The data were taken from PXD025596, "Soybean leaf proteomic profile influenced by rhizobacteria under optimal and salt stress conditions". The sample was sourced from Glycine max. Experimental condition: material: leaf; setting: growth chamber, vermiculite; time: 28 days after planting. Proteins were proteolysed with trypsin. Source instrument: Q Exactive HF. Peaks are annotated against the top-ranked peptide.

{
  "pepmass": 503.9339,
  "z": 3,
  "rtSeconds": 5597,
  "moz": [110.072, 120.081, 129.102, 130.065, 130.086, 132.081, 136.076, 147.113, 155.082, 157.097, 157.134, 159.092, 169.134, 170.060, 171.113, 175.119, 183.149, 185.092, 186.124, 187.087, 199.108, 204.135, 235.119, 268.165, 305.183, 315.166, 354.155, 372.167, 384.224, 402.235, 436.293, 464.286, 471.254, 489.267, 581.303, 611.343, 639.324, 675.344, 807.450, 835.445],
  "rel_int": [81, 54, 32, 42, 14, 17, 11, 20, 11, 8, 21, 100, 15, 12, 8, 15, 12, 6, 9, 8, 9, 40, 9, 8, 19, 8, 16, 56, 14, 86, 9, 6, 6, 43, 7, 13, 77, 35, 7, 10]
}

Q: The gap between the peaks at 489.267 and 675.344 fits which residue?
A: The gap is 186.077, which matches tryptophan (W), residue mass 186.079.

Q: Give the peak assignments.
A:
110.07 immonium H
120.08 immonium F
129.10 y1-H2O
130.09 y1-NH3
147.11 y1
155.08 internal GP
157.10 internal SP-CO
159.09 immonium W
171.11 internal LG
185.09 internal SP
186.12 y2-H2O
199.11 internal PT
204.14 y2
235.12 internal HP
268.17 internal PLG
305.18 y3
354.16 b3-H2O
372.17 b3
384.22 y4-H2O
402.24 y4
464.29 internal PLGPV
471.25 y5-H2O
489.27 y5
639.32 b6
675.34 y6
807.45 a8
835.45 b8

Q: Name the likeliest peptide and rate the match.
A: SFHPLGPVWSPTGK
Chance of being right: 0.99

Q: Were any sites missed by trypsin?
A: Zero.

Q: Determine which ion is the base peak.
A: The ion observed at m/z 159.092 is immonium W. It represents the immonium ion of tryptophan.